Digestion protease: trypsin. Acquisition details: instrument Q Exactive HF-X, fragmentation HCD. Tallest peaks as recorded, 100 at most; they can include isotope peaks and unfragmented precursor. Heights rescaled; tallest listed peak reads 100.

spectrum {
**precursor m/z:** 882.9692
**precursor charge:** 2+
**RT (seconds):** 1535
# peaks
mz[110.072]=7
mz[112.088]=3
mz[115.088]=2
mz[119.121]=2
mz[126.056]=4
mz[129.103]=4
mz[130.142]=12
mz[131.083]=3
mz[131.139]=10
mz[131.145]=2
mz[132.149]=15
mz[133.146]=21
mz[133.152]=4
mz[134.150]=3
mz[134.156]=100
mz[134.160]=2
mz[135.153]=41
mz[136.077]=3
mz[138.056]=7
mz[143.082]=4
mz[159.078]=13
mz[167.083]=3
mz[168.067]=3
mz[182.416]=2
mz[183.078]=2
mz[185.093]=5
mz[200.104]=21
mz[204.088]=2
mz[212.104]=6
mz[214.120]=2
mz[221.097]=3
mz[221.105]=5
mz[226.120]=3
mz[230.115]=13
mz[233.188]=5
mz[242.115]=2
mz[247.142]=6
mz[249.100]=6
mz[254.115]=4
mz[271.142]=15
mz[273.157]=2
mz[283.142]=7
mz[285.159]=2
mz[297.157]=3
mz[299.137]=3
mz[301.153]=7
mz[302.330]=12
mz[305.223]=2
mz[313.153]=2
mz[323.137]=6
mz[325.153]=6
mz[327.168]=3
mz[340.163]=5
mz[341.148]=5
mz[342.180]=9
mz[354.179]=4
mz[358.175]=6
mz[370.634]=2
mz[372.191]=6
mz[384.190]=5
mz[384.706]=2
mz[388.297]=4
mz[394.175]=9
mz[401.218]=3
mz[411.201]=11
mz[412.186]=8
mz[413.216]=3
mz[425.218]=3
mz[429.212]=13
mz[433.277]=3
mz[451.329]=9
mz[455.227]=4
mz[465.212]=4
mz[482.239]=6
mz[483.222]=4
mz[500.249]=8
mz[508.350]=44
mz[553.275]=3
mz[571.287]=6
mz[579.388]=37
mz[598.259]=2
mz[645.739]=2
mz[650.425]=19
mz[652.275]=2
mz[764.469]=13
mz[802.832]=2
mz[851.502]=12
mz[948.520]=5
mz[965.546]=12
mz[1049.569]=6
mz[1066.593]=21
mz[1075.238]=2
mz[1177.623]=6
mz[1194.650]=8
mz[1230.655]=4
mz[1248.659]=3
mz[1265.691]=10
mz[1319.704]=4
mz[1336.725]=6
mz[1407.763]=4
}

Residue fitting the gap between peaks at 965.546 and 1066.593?
With a residue mass of 101.048, threonine (T) matches the gap of 101.047.

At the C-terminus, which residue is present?
K, lysine.

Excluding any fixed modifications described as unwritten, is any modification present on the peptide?
Yes (a TMTpro tag on K16).

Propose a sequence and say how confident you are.
SAAQAAAQTNSNAAGK(+304.21) (firm)

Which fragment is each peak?
| m/z | ion |
|---|---|
| 134.156 | reporter ion |
| 508.350 | y2 |
| 135.153 | reporter ion |
| 579.388 | y3 |
| 133.146 | reporter ion |
| 1066.593 | y8 |
| 200.104 | AQ internal |
| 650.425 | y4 |
| 132.149 | reporter ion |
| 271.142 | AAQ internal |
| 764.469 | y5 |
| 159.078 | b2 |
| 429.212 | b5 |
| 230.115 | b3 |
| 130.142 | reporter ion |
| 851.502 | y6 |
| 965.546 | y7 |
| 411.201 | b5-18 |
| 131.139 | reporter ion |
| 1265.691 | y10 |
| 451.329 | y1 |
| 342.180 | AAQA internal |
| 412.186 | b5-17 |
| 500.249 | b6 |
| 1194.650 | y9 |
| 283.142 | AQT-18 internal |
| 301.153 | AQT internal |
| 571.287 | b7 |
| 1177.623 | y9-17 |
| 372.191 | AAQT internal |
| 1336.725 | y11 |
| 482.239 | b6-18 |
| 212.104 | b3-18 |
| 358.175 | b4 |
| 1049.569 | y8-17 |
| 948.520 | y7-17 |
| 340.163 | b4-18 |
| 341.148 | b4-17 |
| 133.152 | reporter ion |
| 483.222 | b6-17 |
| 1319.704 | y11-17 |
| 1407.763 | y12 |
| 143.082 | AA internal |
| 134.150 | reporter ion |
| 401.218 | a5 |
| 553.275 | b7-18 |
| 1248.659 | y10-17 |
| 214.120 | AAA internal |
| 131.145 | reporter ion |
| 115.088 | AA-28 internal |
| 134.160 | reporter ion |

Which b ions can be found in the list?
b2, b3, b4, b5, b6 and b7.

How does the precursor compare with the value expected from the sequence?
The calculated m/z is 882.9616, so the error is +8.6 ppm.

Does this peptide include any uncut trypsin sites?
Zero.

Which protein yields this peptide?
SERPINE1 mRNA-binding protein 1 (Serbp1, Q9CY58), residues 53 to 68.